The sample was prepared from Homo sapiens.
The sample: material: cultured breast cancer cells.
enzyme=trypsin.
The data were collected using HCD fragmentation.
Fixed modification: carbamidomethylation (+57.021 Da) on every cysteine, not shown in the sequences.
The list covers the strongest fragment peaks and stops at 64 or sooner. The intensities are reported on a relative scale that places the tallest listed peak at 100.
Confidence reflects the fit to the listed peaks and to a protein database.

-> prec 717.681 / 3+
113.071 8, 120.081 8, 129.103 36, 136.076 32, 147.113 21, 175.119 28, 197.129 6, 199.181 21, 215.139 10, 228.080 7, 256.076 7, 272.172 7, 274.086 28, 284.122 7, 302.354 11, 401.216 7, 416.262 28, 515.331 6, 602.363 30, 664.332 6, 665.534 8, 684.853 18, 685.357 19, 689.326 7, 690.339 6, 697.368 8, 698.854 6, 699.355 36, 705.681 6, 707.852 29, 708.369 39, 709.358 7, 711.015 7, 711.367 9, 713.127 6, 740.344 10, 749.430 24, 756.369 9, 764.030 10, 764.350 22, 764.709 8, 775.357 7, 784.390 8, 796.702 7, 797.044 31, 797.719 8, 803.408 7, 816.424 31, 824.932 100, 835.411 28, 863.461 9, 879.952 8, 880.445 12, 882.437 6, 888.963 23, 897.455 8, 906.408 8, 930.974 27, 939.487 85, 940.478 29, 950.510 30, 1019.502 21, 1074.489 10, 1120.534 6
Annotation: 120.081 (F immonium), 136.076 (Y immonium), 175.119 (y1), 256.076 (b2-H2O), 274.086 (b2), 416.262 (y4), 515.331 (y5), 602.363 (y6), 699.355 (internal PRPNYA), 749.430 (y7), 816.424 (y15-NH3++), 824.932 (y15++), 879.952 (y16-H2O++), 880.445 (y16-NH3++), 888.963 (y16++), 930.974 (y17-NH3++), 939.487 (y17++), 950.510 (y9), 1019.502 (y18++)
Candidates:
* [Acetyl]-ACTQPRPNYASNFSVIGAR, very strong, 99%
Elemental formula: C92H143N29O29S; Calculated mass: 2150.0327 Da; Matched intensity: 50%; From protein: Cyclin-G-associated kinase (GAK, O14976); Location: 1141-1159; Measured neutral mass: 2150.021 Da; Stretches of unproven order: P5-A10, S11-N12, I16-A18